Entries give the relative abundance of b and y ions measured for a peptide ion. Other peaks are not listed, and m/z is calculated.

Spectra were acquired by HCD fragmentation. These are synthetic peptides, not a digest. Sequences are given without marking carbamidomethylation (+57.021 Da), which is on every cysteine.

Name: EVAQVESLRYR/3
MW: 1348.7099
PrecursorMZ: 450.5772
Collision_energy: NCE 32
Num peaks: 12
175.119 160 y1
229.118 60 b2
338.182 30 y2
347.703 150 y5++
412.225 240 y6++
461.759 569 y7++
525.788 330 y8++
561.307 999 y9++
610.841 70 y10++
694.399 20 y5
823.442 30 y6
922.510 30 y7

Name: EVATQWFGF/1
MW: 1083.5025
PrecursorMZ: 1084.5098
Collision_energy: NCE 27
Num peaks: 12
166.086 80 y1
229.118 250 b2
300.155 280 b3
370.176 290 y3
401.203 280 b4
529.262 569 b5
556.255 380 y4
684.314 150 y5
715.341 999 b6
785.362 90 y6
856.399 90 y7
862.409 649 b7

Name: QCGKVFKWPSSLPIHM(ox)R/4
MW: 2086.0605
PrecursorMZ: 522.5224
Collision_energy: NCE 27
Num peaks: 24
175.119 24 y1
230.110 71 y3++
289.096 48 b2
322.154 48 y2
335.179 523 y5++
351.855 262 y9+++
391.721 24 y6++
413.882 71 y10+++
435.237 48 y7++
459.213 214 y3
478.753 95 y8++
505.931 24 b13+++
517.766 119 b8++
527.279 999 y9++
572.297 71 y4
600.331 95 y15+++
620.319 166 y10++
653.324 48 b11++
653.675 48 y16+++
669.350 452 y5
684.366 24 y11++
709.866 71 b12++
720.350 24 b6
869.466 24 y7

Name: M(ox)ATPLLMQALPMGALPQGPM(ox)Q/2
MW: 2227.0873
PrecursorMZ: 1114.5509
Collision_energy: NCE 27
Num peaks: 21
147.076 20 y1
219.080 40 b2
320.127 20 b3
391.165 120 y3
448.186 170 y4
530.264 40 b5
576.245 30 y5
643.348 50 b6
673.297 999 y6
774.389 60 b7
786.381 100 y7
902.447 60 b8
914.440 40 y9
973.485 160 b9
1086.569 410 b10
1142.533 549 y11
1255.617 50 y12
1314.662 30 b12
1442.720 90 b14
1454.713 20 y14
1555.804 130 b15

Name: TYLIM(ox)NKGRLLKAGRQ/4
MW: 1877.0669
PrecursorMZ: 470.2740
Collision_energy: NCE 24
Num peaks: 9
265.118 110 b2
378.202 10 b3
463.270 40 y12+++
499.815 10 y9++
500.965 160 y13+++
538.659 999 y14+++
593.014 160 y15+++
620.883 10 y11++
694.401 20 y12++

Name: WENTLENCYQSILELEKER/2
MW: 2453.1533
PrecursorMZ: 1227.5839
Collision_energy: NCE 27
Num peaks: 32
175.119 380 y1
304.162 240 y2
316.129 220 b2
430.172 160 b3
432.257 549 y3
531.220 200 b4
561.299 519 y4
644.304 210 b5
674.383 569 y5
773.346 220 b6
803.426 539 y6
841.414 130 y13++
887.389 90 b7
905.936 130 y14++
916.510 719 y7
962.478 150 y15++
1013.002 260 y16++
1029.594 220 y8
1047.420 90 b8
1070.023 999 y17++
1116.626 669 y9
1134.544 180 y18++
1140.528 110 b18++
1244.684 400 y10
1338.542 70 b10
1407.748 400 y11
1538.658 60 b12
1567.778 340 y12
1681.821 579 y13
1780.785 40 b14
1810.864 460 y14
1923.948 110 y15

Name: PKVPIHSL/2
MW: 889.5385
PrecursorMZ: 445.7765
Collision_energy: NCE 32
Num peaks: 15
110.071 460 imm. H
132.102 130 y1
219.134 240 y2
226.155 839 b2
325.223 769 b3
336.713 220 b6++
356.193 999 y3
380.229 90 b7++
397.250 50 y7++
469.277 80 y4
535.360 50 b5
566.330 969 y5
665.398 619 y6
672.419 40 b6
793.493 230 y7

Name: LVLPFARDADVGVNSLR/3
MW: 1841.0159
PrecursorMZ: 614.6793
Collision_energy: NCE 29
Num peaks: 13
175.119 10 y1
213.160 340 b2
326.244 40 b3
489.278 50 y4
588.346 20 y5
636.836 20 y12++
645.368 80 y6
710.371 80 y13++
744.436 60 y7
758.897 999 y14++
815.439 450 y15++
864.973 50 y16++
1098.594 10 b10